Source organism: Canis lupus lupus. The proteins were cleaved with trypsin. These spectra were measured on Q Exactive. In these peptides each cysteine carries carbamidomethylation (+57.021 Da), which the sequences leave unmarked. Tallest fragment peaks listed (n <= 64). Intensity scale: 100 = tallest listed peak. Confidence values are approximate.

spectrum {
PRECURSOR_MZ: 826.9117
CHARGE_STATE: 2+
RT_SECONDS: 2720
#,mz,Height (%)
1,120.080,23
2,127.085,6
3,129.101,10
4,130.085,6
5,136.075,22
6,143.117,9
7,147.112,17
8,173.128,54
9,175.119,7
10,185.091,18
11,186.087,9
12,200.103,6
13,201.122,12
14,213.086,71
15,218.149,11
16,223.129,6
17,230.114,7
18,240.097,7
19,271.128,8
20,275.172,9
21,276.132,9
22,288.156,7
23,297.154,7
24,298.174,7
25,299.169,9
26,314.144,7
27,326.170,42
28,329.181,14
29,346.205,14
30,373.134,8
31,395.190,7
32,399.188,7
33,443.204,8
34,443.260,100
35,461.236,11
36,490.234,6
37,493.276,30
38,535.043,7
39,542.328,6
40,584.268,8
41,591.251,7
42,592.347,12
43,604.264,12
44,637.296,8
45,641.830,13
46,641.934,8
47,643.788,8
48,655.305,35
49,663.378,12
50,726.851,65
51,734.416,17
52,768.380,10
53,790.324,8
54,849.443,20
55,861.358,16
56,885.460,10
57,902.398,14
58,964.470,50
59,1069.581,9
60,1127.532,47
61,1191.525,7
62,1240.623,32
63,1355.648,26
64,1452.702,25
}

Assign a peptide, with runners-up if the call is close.
SIPDLYDDAAVFQAK
Estimated probability: 99%

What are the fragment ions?
120.080: F immonium, 129.101: y1-H2O, 130.085: y1-NH3, 136.075: Y immonium, 147.112: y1, 173.128: a2, 185.091: int PD-CO, 200.103: int QA, 201.122: b2, 213.086: int PD, 218.149: y2, 276.132: int FQ, 298.174: b3, 326.170: int IPD, 329.181: y3-NH3, 346.205: y3, 373.134: int DDAA, 395.190: b4-H2O, 493.276: y4, 592.347: y5, 663.378: y6, 726.851: y13²⁺, 734.416: y7, 849.443: y8, 964.470: y9, 1127.532: y10, 1240.623: y11, 1355.648: y12, 1452.702: y13

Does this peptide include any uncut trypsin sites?
Zero.

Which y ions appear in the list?
y1, y2, y3, y4, y5, y6, y7, y8, y9, y10, y11, y12 and y13.